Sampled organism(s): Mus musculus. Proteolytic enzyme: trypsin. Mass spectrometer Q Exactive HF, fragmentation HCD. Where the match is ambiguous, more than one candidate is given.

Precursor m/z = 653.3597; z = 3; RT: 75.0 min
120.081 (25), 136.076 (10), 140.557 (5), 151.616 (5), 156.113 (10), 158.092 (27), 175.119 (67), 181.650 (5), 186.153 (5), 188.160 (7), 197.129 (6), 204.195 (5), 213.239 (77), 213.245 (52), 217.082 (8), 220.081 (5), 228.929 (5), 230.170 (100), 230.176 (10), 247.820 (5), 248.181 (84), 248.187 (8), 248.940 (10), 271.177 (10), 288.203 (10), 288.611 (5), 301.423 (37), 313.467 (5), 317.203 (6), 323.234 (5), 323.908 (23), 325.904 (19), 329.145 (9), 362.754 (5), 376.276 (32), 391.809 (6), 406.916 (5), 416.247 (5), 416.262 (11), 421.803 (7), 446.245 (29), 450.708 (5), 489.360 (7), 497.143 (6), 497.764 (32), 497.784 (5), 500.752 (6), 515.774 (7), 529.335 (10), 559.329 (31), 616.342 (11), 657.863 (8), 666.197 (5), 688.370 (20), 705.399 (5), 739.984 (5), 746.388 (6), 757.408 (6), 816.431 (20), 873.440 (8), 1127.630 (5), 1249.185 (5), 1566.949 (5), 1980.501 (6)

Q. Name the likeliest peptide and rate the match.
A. (tmt)-SELEQLRQEAEQLR
Est. probability: 0.99

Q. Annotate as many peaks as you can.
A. 158.092: y1-NH3, 175.119: y1, 230.170: whole tag, 271.177: y2-NH3, 288.203: y2, 317.203: b1, 329.145: internal QEA, 416.262: y3, 446.245: b2, 559.329: b3, 616.342: y5, 688.370: b4, 816.431: b5, 873.440: y7

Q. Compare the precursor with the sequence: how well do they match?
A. Calculation gives m/z 653.3550, hence an error of +7.2 ppm.

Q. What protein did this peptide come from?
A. Guanine nucleotide-binding protein G(I)/G(S)/G(T) subunit beta-2 (Gnb2, P62880), residues 2 to 15 (not unique: other genes encoding it, 1).